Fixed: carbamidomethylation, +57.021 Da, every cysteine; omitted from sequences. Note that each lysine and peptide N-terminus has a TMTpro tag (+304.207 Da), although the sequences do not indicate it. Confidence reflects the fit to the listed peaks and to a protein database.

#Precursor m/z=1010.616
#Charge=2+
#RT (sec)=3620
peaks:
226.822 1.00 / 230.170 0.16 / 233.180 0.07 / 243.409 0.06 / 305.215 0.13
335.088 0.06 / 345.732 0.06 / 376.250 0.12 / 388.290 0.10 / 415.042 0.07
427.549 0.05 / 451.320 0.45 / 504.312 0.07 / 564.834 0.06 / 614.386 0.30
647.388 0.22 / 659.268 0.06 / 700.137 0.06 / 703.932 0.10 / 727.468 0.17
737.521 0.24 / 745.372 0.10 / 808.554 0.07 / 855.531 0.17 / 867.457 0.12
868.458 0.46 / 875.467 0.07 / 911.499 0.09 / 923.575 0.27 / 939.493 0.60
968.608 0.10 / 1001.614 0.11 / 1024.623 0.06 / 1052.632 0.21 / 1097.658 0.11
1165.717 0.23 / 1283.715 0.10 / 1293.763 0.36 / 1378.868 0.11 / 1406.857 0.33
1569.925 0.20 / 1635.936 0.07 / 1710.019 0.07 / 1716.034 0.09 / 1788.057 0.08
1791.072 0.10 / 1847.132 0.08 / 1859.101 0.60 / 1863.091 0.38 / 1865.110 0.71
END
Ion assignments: 451.32 y1 +K; 614.39 y2 +Y; 727.47 y3 +I; 855.53 y4 +Q; 968.61 y5 +I; 1097.66 y6 +E; 1283.72 y8 +AD; 737.52 b1 +K; 808.55 b2 +A; 923.58 b3 +D; 1052.63 b4 +E; 1165.72 b5 +I; 1293.76 b6 +Q; 647.39 b6 2+; 1406.86 b7 +I; 703.93 b7 2+; 1569.93 b8 +Y; 1378.87 a7; 1001.61 parent-H2O 2+; 305.22 whole tag
Best match: KADEIQIYK (confident)
PTMs: only the fixed ones
Molecular formula: C74[13C]21H157N15[15N]6O25
Explained intensity: 41%
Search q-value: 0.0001
Observed mass: 2019.217 Da
Order taken from the database: none

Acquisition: Proteolytic enzyme: trypsin. Analysis was carried out on Orbitrap Fusion Lumos.